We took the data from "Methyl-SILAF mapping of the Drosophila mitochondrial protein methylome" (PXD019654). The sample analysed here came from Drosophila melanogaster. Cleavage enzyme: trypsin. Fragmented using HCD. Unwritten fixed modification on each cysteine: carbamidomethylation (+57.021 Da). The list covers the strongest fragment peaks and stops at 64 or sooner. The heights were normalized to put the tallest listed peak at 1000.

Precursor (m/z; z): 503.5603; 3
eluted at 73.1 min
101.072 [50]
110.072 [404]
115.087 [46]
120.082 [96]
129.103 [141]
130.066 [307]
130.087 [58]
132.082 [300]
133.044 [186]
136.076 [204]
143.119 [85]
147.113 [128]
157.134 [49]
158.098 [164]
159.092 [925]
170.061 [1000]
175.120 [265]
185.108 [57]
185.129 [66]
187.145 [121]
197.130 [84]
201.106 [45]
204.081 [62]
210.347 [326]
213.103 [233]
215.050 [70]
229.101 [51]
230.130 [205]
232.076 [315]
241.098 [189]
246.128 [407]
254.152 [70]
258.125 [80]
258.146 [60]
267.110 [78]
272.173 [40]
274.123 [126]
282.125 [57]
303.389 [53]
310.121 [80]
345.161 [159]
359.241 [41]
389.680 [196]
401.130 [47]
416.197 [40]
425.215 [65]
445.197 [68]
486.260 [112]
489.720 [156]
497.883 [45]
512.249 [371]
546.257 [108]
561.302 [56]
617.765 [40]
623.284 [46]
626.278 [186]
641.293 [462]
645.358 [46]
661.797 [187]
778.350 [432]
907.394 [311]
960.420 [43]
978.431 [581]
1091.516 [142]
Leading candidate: WACIAEHESSYR
Estimated probability: 99%
Other possibilities: n/a
Mods: only the fixed ones | Error: +5.1 ppm | Explained intensity: 62% | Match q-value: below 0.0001 | Residues the ladder does not order: S10-Y11
Identified fragments: 110.072 -> imm. H, 133.044 -> imm. C(cam), 136.076 -> imm. Y, 157.134 -> int(IA-28), 159.092 -> imm. W, 175.120 -> y1, 185.129 -> int(IA), 204.081 -> int(AC-28), 230.130 -> a2, 232.076 -> int(AC), 246.128 -> int(CI-28), 258.125 -> b2, 267.110 -> int(EH), 274.123 -> int(CI), 345.161 -> int(ACI), 389.680 -> y6^2+, 416.197 -> int(ACIA), 425.215 -> y3, 445.197 -> y7-18^2+, 489.720 -> y8^2+, 497.883 -> precursor-17^3+, 512.249 -> y4, 546.257 -> y9^2+, 617.765 -> y10-17^2+, 623.284 -> y5-18, 626.278 -> y10^2+, 641.293 -> y5, 661.797 -> y11^2+, 778.350 -> y6, 907.394 -> y7, 960.420 -> y8-18, 978.431 -> y8, 1091.516 -> y9